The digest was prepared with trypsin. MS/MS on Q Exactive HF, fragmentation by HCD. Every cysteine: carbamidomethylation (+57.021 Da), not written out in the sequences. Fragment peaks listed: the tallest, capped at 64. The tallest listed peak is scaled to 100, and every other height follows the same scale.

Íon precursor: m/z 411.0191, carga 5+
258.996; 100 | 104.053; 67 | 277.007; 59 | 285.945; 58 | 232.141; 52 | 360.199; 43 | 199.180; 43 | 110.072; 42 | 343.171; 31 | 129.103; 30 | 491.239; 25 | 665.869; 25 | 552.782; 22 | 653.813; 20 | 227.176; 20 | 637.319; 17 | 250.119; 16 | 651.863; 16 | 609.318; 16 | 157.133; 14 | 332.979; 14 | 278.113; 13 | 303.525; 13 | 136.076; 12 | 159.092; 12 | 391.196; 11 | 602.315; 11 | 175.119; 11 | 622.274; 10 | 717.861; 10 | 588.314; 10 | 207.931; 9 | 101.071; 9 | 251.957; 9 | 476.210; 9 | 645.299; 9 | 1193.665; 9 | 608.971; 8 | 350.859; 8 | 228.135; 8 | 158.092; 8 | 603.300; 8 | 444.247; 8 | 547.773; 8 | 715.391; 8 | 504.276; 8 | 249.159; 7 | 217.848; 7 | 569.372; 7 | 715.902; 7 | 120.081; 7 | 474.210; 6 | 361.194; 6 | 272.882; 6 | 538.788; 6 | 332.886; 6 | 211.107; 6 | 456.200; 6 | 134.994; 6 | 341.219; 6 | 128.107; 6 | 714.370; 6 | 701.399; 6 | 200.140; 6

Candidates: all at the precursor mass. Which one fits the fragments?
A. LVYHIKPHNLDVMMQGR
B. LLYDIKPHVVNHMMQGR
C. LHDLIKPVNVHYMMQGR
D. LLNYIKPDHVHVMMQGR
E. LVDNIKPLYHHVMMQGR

Answer: D, LLNYIKPDHVHVMMQGR.

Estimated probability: 99%
Assigned peaks:
* 175.119 = y1 +R
* 232.141 = y2 +G
* 360.199 = y3 +Q
* 491.239 = y4 +M
* 622.274 = y5 +M
* 547.773 = y9^2
* 653.813 = y11^2 +PD
* 717.861 = y12^2 +K
* 608.971 = y15^3 +NYI
* 227.176 = b2 +LL
* 341.219 = b3 +N
* 504.276 = b4 +Y
* 1193.665 = b10
* 665.869 = b11^2 +H
* 444.247 = b11^3
* 715.391 = b12^2 +V
* 158.092 = y1-NH3
* 343.171 = y3-NH3
* 474.210 = y4-NH3
* 645.299 = y11-NH3^2
* 199.180 = a2
* 200.140 = internal LN-CO
* 228.135 = internal LN
* 250.119 = internal NY-CO
* 278.113 = internal NY
* 391.196 = internal LNY
* 101.071 = imm. Q
* 104.053 = imm. M
* 110.072 = imm. H
* 136.076 = imm. Y